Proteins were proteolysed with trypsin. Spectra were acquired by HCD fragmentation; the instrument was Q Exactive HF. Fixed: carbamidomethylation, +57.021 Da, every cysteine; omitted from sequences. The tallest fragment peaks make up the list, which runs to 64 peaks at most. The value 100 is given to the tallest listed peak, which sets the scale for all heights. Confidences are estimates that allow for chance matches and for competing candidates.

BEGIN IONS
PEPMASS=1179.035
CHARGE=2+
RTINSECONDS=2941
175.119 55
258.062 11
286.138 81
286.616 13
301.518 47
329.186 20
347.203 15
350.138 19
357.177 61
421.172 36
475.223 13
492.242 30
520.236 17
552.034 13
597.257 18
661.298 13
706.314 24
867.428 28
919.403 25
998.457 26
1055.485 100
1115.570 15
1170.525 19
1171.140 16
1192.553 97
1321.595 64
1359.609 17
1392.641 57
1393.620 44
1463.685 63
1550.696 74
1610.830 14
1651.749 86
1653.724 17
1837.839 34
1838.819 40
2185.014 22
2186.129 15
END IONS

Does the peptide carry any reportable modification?
Modifications to report: none.

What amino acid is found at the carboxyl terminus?
Arginine (R).

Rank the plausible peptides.
AVDAYWTSAAEHGMNASTFTAR, confident

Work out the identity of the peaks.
{"175.119": "y1+", "347.203": "y3+", "867.428": "y8+", "998.457": "y9+", "1055.485": "y10+", "1192.553": "y11+", "1321.595": "y12+", "661.298": "y12++", "1392.641": "y13+", "1463.685": "y14+", "1550.696": "y15+", "1651.749": "y16+", "1837.839": "y17+", "919.403": "y17++", "286.138": "b3+", "357.177": "b4+", "520.236": "b5+", "706.314": "b6+", "1359.609": "b13+", "492.242": "a5+", "1170.525": "precursor-NH3++"}

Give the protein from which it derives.
citrate synthase (unknown stereospecificity) (OGH68_15845, A0ABY6I728), residues 160 to 181.

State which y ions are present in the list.
y1, y3, y8, y9, y10, y11, y12, y13, y14, y15, y16 and y17.